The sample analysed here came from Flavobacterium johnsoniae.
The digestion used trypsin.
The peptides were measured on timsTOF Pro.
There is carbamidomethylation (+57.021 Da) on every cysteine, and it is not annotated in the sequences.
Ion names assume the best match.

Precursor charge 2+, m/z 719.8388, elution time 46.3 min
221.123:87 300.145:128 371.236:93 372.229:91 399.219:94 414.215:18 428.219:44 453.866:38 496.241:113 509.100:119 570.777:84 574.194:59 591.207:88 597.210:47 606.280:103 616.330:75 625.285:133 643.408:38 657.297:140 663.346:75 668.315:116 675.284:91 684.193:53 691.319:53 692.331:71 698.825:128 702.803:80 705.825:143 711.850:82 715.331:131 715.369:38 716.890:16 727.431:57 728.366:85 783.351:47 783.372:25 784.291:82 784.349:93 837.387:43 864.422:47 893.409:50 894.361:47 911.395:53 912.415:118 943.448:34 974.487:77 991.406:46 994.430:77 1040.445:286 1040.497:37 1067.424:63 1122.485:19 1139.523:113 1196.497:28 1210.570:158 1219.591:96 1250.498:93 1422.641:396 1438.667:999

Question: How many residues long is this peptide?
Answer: Length: 13 residues.

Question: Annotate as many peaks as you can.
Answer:
- y(4), 496.241
- y(5) +E, 625.285
- y(7) +AS, 783.351
- y(8) +Q, 911.395
- y(9) +E, 1040.445
- y(10) +V, 1139.523
- y(11) +A, 1210.570
- b(4), 399.219
- b(9), 943.448
- y(8)-H2O, 893.409
- y(10)-NH3, 1122.485
- prec, 1438.667

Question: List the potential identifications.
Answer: DIAVEQASESFDK (99%)

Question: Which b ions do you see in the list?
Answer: b4 and b9.

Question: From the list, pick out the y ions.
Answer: y4, y5, y7, y8, y9, y10 and y11.

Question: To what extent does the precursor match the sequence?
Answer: We calculate m/z 719.8385, so the error is +0.5 ppm.